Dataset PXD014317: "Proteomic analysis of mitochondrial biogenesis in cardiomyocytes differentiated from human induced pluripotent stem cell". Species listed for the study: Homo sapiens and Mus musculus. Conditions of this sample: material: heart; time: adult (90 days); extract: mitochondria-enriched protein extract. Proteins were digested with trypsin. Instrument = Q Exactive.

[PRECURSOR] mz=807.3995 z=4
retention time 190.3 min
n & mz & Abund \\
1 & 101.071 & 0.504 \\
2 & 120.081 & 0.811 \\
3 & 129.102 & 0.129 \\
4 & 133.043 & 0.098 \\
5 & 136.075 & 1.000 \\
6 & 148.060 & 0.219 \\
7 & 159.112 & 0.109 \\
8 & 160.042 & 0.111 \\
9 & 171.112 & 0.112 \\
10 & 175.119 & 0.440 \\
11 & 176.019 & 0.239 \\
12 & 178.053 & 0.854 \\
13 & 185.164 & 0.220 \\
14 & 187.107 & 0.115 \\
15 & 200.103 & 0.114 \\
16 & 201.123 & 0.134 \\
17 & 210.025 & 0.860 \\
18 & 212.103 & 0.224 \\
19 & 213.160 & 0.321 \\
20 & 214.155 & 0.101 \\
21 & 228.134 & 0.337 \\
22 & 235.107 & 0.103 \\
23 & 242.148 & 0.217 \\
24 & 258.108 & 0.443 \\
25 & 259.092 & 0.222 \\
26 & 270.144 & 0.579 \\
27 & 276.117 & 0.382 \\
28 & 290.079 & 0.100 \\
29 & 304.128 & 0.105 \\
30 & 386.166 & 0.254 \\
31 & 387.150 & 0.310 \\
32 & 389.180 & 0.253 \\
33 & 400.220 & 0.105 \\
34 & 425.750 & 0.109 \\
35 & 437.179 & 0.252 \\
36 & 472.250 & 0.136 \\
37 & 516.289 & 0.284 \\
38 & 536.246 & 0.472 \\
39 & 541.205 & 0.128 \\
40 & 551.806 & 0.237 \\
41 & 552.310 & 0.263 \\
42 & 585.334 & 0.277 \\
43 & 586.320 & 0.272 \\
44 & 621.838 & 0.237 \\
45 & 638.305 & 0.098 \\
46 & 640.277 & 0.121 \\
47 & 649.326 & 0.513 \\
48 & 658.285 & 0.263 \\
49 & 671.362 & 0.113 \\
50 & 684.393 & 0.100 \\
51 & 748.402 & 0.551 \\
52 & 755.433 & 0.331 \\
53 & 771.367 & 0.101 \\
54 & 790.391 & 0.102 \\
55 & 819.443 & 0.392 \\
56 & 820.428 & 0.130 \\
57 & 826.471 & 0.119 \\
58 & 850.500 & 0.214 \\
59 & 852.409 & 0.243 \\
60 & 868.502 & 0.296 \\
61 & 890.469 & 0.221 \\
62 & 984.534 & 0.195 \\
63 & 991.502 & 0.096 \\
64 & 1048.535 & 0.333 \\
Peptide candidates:
* SVC(cam)ETVLMDFDALVQAQTGLGTAAVIVM(ox)DR (90%)
Monoisotopic mass: 3225.5720 Da
Precursor mass error: -1.0 ppm
Explained intensity: 39%
Precursor neutral mass: 3225.569 Da
Peak identities: 101.071 imm. Q, 120.081 imm. F, 133.043 imm. C(cam), 159.112 a2, 175.119 y1, 187.107 b2, 228.134 GLG internal, 242.148 AAV internal, 400.220 QTGL internal, 437.179 y3, 472.250 y4-64, 536.246 y4, 585.334 y5-64, 649.326 y5, 658.285 b6-18, 748.402 y6, 755.433 y7-64, 771.367 b7-18, 819.443 y7, 826.471 y8-64, 890.469 y8, 991.502 y9, 1048.535 y10